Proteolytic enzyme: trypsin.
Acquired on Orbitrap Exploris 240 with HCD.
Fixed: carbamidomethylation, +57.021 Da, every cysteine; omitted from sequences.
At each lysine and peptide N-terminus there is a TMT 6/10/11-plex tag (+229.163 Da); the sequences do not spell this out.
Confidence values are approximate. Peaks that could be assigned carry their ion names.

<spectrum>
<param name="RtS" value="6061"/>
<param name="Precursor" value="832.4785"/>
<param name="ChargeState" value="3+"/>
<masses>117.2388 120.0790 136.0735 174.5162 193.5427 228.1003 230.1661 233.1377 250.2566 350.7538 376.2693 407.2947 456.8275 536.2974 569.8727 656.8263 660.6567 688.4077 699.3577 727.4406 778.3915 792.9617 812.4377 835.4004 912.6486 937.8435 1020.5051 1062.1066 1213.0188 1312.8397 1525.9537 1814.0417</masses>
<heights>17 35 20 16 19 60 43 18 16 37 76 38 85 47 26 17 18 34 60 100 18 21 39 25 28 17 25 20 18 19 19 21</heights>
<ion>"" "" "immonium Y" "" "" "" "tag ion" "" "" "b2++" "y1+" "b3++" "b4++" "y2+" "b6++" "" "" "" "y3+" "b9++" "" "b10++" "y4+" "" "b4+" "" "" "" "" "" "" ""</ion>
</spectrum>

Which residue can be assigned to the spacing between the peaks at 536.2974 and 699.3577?
The match is tyrosine (Y): gap 163.0603, residue mass 163.0633.

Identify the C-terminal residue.
K, lysine.

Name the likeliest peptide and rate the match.
LKLVPELSDMVIYCK (confident, 99%)

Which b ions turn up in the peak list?
b2, b3, b4, b6, b9 and b10.

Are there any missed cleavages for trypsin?
missed=1; after K2.

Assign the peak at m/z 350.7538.
m/z 350.7538 is labelled b2++, which refers to the first 2 residues (LK), charge 2+.